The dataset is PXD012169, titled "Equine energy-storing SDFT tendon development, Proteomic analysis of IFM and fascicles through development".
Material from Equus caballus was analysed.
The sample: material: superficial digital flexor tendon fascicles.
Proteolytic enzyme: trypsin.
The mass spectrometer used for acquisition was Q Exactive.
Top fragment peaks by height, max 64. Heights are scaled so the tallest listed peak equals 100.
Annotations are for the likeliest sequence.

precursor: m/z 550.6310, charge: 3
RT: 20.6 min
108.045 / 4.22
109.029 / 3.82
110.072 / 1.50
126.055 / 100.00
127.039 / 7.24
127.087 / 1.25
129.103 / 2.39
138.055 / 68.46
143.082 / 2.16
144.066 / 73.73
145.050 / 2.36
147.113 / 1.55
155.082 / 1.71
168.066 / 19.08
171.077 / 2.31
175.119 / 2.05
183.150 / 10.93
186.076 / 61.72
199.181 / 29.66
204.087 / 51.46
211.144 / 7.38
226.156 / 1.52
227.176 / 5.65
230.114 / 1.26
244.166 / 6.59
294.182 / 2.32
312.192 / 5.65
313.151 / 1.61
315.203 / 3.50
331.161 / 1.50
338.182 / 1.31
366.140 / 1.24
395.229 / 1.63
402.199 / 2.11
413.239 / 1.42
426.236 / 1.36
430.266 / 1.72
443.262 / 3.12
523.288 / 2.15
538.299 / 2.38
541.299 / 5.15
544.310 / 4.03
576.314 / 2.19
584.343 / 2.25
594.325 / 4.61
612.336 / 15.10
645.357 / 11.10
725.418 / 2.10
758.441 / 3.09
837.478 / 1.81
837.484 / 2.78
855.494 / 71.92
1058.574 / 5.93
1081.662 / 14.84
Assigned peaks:
147.11 y1
244.17 y2
315.20 y3
443.26 y4
544.31 y5
645.36 y6
758.44 y7
855.49 y8
227.18 b2
129.10 y1-H2O
226.16 y2-H2O
426.24 y4-NH3
837.48 y8-H2O
199.18 a2
138.06 HexNAc fragment oxonium
144.07 HexNAc fragment oxonium
168.07 HexNAc-2H2O oxonium
186.08 HexNAc-H2O oxonium
204.09 HexNAc oxonium
366.14 HexHexNAc oxonium
1081.66 Y0
183.15 IP-CO internal
211.14 IP internal
230.11 TQ internal
294.18 PLT-H2O internal
312.19 PLT internal
313.15 TTQ-H2O internal
331.16 TTQ internal
402.20 TTQA internal
413.24 PLTT internal
541.30 PLTTQ internal
612.34 PLTTQA internal
Candidate: LIPLTTQAPK and O-linked sugar of composition HexNAc2Hex1 (+568.212 Da), position not fixed by the fragments [fairly high]